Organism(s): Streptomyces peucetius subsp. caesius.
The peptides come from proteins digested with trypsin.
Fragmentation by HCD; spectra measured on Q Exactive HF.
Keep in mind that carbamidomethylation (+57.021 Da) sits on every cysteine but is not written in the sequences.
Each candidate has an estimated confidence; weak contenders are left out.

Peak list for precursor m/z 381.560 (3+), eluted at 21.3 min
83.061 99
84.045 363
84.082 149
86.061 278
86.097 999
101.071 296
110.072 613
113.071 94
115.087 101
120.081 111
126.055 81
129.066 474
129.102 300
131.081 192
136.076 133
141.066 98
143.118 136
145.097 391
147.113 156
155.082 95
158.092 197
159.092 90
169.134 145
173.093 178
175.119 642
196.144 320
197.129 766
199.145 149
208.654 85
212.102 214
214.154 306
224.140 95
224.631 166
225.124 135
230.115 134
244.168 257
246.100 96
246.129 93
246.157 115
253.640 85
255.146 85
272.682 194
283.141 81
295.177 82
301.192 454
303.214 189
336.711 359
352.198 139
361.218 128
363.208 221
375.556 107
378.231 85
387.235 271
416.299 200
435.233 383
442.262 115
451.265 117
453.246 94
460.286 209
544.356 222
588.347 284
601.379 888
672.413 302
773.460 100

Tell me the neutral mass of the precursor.
A neutral mass of 1141.658 Da follows from (m/z − 1.00728) × 3.

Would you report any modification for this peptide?
No, none to report.

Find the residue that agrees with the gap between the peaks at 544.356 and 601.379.
gap=57.023; residue=glycine (G); residue mass=57.021

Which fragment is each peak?
mz,ion
175.119,y1
303.214,y2
416.299,y3
208.654,y3++
544.356,y5
272.682,y5++
601.379,y6
301.192,y6++
672.413,y7
336.711,y7++
773.460,y8
387.235,y8++
451.265,y10++
158.092,y1-NH3
378.231,y8-H2O++
442.262,y10-H2O++
224.140,b2-H2O
225.124,b2-NH3
352.198,b4-H2O
453.246,b5-H2O
101.071,a1
214.154,a2
375.556,p-H2O+++
129.066,int. GA
145.097,int. AT-CO
155.082,int. AT-H2O
173.093,int. AT
212.102,int. GAT-H2O
230.115,int. GAT
84.045,immonium Q-NH3
84.082,immonium K-NH3
86.097,immonium L/I

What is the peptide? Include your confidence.
QIGATAGGAIKR
Assignment confidence: near certain, 99%

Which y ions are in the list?
y1, y2, y3, y5, y6, y7, y8 and y10.

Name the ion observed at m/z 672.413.
For m/z 672.413, the assignment is y7: the last 7 residues (AGGAIKR), charge 1+.